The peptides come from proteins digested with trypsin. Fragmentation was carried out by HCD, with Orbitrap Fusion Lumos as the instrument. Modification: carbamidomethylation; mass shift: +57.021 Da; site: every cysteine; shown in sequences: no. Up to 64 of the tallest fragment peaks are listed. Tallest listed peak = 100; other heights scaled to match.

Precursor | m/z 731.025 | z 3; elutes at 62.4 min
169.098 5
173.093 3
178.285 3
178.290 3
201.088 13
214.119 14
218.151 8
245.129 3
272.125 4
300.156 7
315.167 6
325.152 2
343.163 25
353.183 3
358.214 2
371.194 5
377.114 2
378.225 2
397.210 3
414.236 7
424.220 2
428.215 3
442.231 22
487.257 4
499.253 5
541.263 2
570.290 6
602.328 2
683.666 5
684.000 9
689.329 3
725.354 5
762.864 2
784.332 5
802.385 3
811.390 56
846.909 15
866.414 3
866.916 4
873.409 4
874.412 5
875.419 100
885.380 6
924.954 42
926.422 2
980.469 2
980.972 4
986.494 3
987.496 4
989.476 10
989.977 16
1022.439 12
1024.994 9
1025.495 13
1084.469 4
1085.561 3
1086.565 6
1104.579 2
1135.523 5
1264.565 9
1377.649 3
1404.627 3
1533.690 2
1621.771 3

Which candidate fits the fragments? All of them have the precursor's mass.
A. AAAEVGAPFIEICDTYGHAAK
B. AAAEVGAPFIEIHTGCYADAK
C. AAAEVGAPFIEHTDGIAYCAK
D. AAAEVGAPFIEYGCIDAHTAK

Which one? B, AAAEVGAPFIEIHTGCYADAK.

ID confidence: 99%
Ions assigned:
- int. AP, 169.098
- int. AE-CO, 173.093
- int. AE, 201.088
- b3, 214.119
- y2, 218.151
- int. PF, 245.129
- int. AAE, 272.125
- int. AEV, 300.156
- y3-H2O, 315.167
- b4-H2O, 325.152
- b4, 343.163
- int. PFI, 358.214
- int. AAEV, 371.194
- a5, 414.236
- b5-H2O, 424.220
- b5, 442.231
- int. PFIE, 487.257
- b6, 499.253
- b7, 570.290
- y19^3, 683.666
- y19^3 isotope, 684.000
- y12^2, 689.329
- prec-NH3^3, 725.354
- y13^2, 762.864
- y7, 784.332
- y14-H2O^2, 802.385
- y14^2, 811.390
- y15^2, 846.909
- y16-H2O^2, 866.414
- y16-H2O^2 isotope, 866.916
- y16^2, 875.419
- y8, 885.380
- y17^2, 924.954
- y18-H2O^2, 980.469
- y18-H2O^2 isotope, 980.972
- y18^2, 989.476
- y18^2 isotope, 989.977
- y9, 1022.439
- y19^2, 1024.994
- y19^2 isotope, 1025.495
- y10, 1135.523
- y11, 1264.565
- y12, 1377.649
- y14, 1621.771